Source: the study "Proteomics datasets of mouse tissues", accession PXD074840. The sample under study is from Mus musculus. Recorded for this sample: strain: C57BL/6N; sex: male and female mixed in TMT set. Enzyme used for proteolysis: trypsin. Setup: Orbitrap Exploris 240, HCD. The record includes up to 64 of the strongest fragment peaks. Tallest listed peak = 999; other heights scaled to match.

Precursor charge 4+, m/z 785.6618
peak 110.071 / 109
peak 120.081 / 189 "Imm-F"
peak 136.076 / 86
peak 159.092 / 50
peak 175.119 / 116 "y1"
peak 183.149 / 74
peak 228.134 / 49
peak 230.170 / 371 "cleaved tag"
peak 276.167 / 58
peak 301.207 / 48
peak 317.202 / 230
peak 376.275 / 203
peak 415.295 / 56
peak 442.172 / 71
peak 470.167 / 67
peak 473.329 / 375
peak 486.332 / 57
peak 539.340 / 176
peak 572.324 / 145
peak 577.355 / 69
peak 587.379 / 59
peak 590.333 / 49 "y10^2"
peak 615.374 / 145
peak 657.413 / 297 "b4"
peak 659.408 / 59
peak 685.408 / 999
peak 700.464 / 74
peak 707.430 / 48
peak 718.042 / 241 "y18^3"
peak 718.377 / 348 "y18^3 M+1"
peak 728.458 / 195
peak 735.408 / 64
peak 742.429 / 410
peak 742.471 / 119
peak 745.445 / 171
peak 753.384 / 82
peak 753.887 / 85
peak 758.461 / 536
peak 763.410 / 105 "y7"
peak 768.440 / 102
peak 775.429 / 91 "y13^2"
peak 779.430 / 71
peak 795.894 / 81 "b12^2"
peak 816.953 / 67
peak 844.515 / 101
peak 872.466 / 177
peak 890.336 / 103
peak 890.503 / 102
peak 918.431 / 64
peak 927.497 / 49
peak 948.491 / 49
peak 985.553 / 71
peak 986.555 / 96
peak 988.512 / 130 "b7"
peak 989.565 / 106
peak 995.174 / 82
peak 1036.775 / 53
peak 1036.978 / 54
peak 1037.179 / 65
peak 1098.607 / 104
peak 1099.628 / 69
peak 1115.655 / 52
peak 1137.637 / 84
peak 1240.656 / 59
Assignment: [TMT6plex]-VTNLSEDTRETDLQELFRPFGSISR, probability 0.90
PTMs: a TMT 6/10/11-plex tag on the N-terminus
Formula: C133[13C]4H220N37[15N]O46
Precursor error: +1.0 ppm
Protein: Eukaryotic translation initiation factor 3 subunit G (Eif3g, Q9Z1D1)
Protein positions: 243-267
Taxon: Mus musculus
Order not shown by the fragments: V1-L4, S5-D7, T8-D12, L13-E15, L16-R18, P19-S24